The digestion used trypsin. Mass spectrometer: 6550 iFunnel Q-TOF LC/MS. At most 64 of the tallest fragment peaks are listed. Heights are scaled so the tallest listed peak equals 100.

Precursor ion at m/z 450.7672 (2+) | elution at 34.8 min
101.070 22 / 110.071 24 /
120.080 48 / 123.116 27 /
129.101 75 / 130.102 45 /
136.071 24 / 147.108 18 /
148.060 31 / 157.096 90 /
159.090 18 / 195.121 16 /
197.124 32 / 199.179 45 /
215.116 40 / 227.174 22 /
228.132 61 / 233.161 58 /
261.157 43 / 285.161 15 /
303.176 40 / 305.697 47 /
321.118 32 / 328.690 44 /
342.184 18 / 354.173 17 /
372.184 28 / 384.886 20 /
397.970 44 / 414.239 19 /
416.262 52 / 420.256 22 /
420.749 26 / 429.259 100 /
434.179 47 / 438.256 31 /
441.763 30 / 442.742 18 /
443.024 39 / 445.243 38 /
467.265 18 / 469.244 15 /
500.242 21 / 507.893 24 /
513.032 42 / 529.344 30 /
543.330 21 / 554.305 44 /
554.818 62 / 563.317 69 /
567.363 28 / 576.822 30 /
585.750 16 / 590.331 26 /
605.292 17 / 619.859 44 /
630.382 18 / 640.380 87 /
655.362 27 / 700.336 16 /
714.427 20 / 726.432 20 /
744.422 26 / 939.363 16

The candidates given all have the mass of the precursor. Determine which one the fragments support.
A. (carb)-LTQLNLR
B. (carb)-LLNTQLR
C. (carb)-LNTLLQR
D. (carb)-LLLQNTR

Candidate C. Matched b and y ions per candidate: 2 for A, 3 for B, 7 for C and 2 for D.

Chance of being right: 90%
Peak labels:
303.176: y2+
416.262: y3+
529.344: y4+
630.382: y5+
744.422: y6+
157.096: b1+
372.184: b3+
726.432: y6-H2O+
354.173: b3-H2O+
467.265: b4-H2O+
129.101: a1+
441.763: p-H2O++
101.070: imm Q